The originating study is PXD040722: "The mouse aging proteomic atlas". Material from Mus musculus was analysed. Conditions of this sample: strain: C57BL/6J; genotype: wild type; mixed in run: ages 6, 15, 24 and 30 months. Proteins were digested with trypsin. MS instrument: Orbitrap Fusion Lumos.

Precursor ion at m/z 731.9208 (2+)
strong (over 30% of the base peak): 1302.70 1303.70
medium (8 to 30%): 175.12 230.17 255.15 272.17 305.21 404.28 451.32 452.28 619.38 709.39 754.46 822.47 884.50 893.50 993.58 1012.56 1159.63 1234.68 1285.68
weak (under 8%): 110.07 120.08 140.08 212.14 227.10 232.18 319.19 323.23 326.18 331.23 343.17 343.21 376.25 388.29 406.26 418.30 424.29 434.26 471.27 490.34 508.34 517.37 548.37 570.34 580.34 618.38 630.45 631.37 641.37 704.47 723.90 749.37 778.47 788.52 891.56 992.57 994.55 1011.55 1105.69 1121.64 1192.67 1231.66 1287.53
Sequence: (+304.21)-FQELAVQAPR
P(correct): 99%
PTMs: a TMTpro tag on the N-terminus; Error: +0.4 ppm; Bond coverage: 9 of 9; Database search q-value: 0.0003; Source protein: Leucine-rich repeat LGI family member 3 (Lgi3, Q8K406); Measured neutral mass: 1461.827 Da; Residues whose order the peaks leave open: none
Matched peaks:
255.15,y2-NH3
175.12,y1
305.21,intact tag
893.50,b5
272.17,y2
709.39,b3
452.28,b1
822.47,b4
754.46,y7
424.29,a1
343.21,y3
1011.55,y9
471.27,y4
120.08,imm(F)
992.57,b6
326.18,y3-NH3
641.37,y6
570.34,y5
580.34,b2